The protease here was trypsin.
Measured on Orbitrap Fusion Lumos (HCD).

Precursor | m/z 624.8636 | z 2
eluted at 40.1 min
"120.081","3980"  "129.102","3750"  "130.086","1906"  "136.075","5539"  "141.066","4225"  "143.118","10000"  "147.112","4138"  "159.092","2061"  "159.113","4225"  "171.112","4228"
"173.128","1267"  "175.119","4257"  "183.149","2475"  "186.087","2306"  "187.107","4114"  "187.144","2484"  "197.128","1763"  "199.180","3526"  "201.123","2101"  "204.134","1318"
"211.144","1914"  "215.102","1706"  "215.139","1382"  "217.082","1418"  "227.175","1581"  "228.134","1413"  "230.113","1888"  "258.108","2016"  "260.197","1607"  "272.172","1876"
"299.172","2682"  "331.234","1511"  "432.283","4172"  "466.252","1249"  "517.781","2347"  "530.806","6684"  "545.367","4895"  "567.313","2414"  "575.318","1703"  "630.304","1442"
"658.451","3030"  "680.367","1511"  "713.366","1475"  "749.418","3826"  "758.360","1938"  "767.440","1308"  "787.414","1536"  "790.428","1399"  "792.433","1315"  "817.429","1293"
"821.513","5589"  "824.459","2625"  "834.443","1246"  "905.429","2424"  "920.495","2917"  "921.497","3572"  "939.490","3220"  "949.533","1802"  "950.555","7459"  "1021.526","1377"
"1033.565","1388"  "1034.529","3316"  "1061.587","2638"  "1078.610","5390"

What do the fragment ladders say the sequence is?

The uncharged mass of the precursor at m/z 624.8636 (2+) is 1247.713 Da.

y-ion ladder, read starting at the C-terminus, from H2O plus a proton (19.018):
y1 147.112: +128.094 = K
y2 260.197: +113.085 = L/I
y3 331.234: +71.037 = A
y4 432.283: +101.049 = T
y5 545.367: +113.084 = L/I
y6 658.451: +113.084 = L/I
y7 821.513: +163.062 = Y
y8 950.555: +129.042 = E
y9 1078.610: +128.055 = Q
Difference between MH+ and the last y ion: 170.11 = possibly A + V, or G + L/I

b ladder, starting at 1.007 for a proton, read from the N-terminus:
b2 171.112: +170.105 = possibly A + V, or G + L/I
b3 299.172: +128.060 = Q

These singly charged ions give only part of the sequence: [170.105]QEYLLTALK. Read L as L or I.

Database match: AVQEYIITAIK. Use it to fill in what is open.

170.105 Da is AV, whose residues add up to 170.106.
Peptide mass: 1247.713 Da (calculated).

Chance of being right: 0.99
Identified fragments: y1-18 = 129.102 | y1-17 = 130.086 | imm Y = 136.075 | a2 = 143.118 | y1 = 147.112 | b2 = 171.112 | y2 = 260.197 | b3 = 299.172 | y3 = 331.234 | y4 = 432.283 | y9-18^2+ = 530.806 | y5 = 545.367 | y6 = 658.451 | y7 = 821.513 | y8 = 950.555 | y9-17 = 1061.587 | y9 = 1078.610